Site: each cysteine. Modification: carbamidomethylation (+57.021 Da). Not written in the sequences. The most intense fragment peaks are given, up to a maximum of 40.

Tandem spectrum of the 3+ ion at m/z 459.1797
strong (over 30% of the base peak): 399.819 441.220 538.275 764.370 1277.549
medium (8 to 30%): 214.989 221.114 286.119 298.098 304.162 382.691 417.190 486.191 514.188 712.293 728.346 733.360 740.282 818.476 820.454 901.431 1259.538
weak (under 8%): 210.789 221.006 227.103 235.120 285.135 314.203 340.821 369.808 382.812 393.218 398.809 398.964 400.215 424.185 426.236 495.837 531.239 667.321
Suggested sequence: S(+79.97)FCHPEPHER (99%)
Formula: C55H79N18O20PS
Theoretical neutral mass: 1374.5176 Da
Precursor mass error: -0.3 ppm
Backbone bonds with an ion: 7 of 9
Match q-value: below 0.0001
Source protein: Transmembrane protein 94 (TMEM94, Q12767)
Position in protein: 457-466
Taxon: Homo sapiens
Neutral mass: 1374.517 Da
Stretches of unproven order: S1-F2, E9-R10
Assigned peaks: {"y3(2+)": 221.114, "internal PE": 227.103, "internal HP": 235.120, "internal CH": 298.098, "y2": 304.162, "y6(2+)": 382.691, "y3": 441.220, "b4-98": 514.188, "y8(2+)": 531.239, "y4": 538.275, "y5": 667.321, "b6-98": 740.282, "y6": 764.370, "y7": 901.431}

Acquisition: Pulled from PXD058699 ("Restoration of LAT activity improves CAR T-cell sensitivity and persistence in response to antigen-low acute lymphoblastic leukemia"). Organism: Homo sapiens. For digestion, trypsin was used. For these measurements the instrument was Q Exactive HF-X. These are deconvoluted peaks, so an ion of higher charge, the precursor included, can appear at its 1+ m/z.